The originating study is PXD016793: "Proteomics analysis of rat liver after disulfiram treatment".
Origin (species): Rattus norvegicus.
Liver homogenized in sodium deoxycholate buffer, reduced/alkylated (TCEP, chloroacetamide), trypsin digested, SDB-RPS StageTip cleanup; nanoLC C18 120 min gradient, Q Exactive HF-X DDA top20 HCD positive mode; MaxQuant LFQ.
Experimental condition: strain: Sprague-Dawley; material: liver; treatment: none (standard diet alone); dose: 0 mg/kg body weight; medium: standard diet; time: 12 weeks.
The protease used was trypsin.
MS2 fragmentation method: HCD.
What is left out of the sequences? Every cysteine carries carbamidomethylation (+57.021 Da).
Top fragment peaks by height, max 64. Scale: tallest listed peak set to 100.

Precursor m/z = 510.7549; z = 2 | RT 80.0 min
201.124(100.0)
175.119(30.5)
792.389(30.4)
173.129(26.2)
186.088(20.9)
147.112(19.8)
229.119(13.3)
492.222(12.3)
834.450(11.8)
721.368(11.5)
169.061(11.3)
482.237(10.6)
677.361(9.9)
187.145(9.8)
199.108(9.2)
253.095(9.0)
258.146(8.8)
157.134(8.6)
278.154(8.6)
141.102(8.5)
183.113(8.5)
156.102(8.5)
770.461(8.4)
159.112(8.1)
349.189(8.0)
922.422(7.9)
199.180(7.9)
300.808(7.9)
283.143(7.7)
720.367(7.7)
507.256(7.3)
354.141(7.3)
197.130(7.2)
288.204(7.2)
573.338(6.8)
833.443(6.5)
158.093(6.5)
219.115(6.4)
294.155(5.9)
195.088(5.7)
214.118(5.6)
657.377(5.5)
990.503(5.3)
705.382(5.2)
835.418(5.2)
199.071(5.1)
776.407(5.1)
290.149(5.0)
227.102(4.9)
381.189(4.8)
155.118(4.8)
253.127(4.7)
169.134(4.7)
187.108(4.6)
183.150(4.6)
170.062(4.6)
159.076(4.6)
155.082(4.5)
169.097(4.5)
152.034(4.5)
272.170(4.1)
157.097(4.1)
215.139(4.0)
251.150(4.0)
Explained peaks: y(1) +K = 147.112; y(2) +M = 278.154; y(3) +A = 349.189; y(5) +SA = 507.256; y(7) +GL = 677.361; y(8) +D = 792.389; b(2) +DI = 229.119; a(2) = 201.124; GLS internal = 258.146
Peptide call: DIDGLSAAMK
Conf.: firm
Mods: none | Theoretical neutral mass: 1019.4957 Da | Matched intensity: 33% | Bond coverage: 6 of 9 | From protein: Mitochondrial potassium channel (Ccdc51, Q5PPN7) | Residues: 294-303 | Species: Rattus norvegicus | Observed mass: 1019.495 Da | Order not fixed by the main ion series: D1-I2, G4-L5, S6-A7